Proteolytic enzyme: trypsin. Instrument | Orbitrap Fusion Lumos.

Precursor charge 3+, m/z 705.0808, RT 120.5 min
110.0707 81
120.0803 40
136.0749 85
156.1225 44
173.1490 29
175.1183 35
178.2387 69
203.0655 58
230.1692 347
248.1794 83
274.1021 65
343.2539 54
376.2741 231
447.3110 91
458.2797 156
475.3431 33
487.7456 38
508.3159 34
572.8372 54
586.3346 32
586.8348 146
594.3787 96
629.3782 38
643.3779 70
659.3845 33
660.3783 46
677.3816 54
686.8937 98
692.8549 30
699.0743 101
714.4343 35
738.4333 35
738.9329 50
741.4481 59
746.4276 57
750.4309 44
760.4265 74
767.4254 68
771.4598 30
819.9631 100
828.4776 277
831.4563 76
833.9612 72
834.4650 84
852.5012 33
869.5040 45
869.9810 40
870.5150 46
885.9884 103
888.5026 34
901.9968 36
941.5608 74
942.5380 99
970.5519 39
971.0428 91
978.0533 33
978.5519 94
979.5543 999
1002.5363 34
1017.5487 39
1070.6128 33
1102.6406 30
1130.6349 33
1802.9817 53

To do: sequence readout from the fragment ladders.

Precursor m/z = 705.0808, charge = 3+, neutral mass = 2112.221 Da.

y series, read from the C-terminus, starting from water plus a proton (19.018):
y1 376.2741: +357.2563 = K(+229.16)
y2 447.3110: +71.0369 = A
y3 594.3787: +147.0677 = F
y4 741.4481: +147.0694 = F
y5 828.4776: +87.0295 = S
y6 941.5608: +113.0832 = L/I
y7 1070.6128: +129.0520 = E
From the last y ion up to MH+: 1042.62 = residues left unassigned

From the N-terminus, the b series, with one proton (1.007) as its origin:
b1 343.2539: +342.2466 = L/I with the terminal +229.16
b2 458.2797: +115.0258 = D

The complement of y 1070.6128 lies 585.34 from b 458.2797: residues left unassigned

Reading, N- to C-terminus: [TMT6plex]-LD(585.34 Da)ELSFFAK[TMT6plex] (unresolved stretches are given as masses). Leu and Ile weigh the same, so both are written L.

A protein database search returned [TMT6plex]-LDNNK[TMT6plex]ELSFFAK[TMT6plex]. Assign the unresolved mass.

585.34: NNK[TMT6plex], 585.344 by calculation
The whole peptide comes to 2112.219 Da, against 2112.221 measured.

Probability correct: 0.99
Matched peaks:
m/z 120.0803: immonium F
m/z 230.1692: intact tag
m/z 343.2539: b1
m/z 376.2741: y1
m/z 447.3110: y2
m/z 458.2797: b2
m/z 586.8348: b6 2+
m/z 594.3787: y3
m/z 643.3779: b7 2+
m/z 686.8937: b8 2+
m/z 699.0743: parent-H2O 3+
m/z 714.4343: y8 2+
m/z 741.4481: y4
m/z 760.4265: b9 2+
m/z 771.4598: y9 2+
m/z 819.9631: y10-NH3 2+
m/z 828.4776: y5
m/z 833.9612: b10 2+
m/z 834.4650: b10 2+ isotope
m/z 885.9884: y11 2+
m/z 941.5608: y6
m/z 1070.6128: y7